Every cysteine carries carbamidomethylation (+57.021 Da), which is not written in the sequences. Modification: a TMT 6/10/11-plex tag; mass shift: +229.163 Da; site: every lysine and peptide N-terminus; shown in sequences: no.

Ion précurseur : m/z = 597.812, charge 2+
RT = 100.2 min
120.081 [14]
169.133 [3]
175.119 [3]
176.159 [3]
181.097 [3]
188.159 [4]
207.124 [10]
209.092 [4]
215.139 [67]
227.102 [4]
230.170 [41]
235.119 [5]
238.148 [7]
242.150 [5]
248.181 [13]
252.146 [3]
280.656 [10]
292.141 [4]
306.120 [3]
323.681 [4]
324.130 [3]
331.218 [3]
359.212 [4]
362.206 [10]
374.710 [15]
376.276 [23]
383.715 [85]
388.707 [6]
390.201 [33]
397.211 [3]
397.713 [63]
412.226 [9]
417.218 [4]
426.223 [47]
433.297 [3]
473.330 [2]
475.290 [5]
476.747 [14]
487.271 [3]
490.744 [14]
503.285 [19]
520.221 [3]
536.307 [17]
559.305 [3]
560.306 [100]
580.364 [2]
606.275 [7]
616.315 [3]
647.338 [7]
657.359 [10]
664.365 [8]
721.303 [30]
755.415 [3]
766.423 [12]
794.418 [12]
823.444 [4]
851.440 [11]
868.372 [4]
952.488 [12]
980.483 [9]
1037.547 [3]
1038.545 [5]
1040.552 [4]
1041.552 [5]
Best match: CLGPHGEPV, secure
Modifications: only the fixed ones
Share of listed intensity explained: 60%
Bonds covered: 7 of 8
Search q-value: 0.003
Source protein: Mucin-5AC (MUC5AC, P98088)
Taxon: Homo sapiens
Neutral mass: 1193.609 Da
Peptide ends: one end was not made by the enzyme
Stretches of unproven order: P8-V9
Explained peaks:
int(PH-CO)	207.124
int(EP-H2O)	209.092
y2	215.139
int(EP)	227.102
intact tag	230.170
int(PH)	235.119
int(GPH)	292.141
int(HGE-H2O)	306.120
int(HGE)	324.130
a1	362.206
b5-H2O²⁺	388.707
b1	390.201
b5²⁺	397.713
b6-H2O²⁺	417.218
b6²⁺	426.223
a2	475.290
b7²⁺	490.744
b2	503.285
b3	560.306
b4	657.359
a5	766.423
b5	794.418
a6	823.444
b6	851.440
a7	952.488
b7	980.483

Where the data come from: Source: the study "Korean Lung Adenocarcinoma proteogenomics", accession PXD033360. This one is from Homo sapiens. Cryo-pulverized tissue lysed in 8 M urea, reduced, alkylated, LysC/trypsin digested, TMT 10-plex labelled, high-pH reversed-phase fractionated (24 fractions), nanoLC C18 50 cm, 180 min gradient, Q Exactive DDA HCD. Sample conditions: material: lung tissue; clinical group: never-smoker lung adenocarcinoma without EGFR or ALK alteration; extract: tryptic peptides, high-pH reversed-phase fraction, global proteome; fraction: 2. Proteins were subjected to digestion with trypsin. The measurements used Q Exactive as the mass spectrometer and HCD for fragmentation.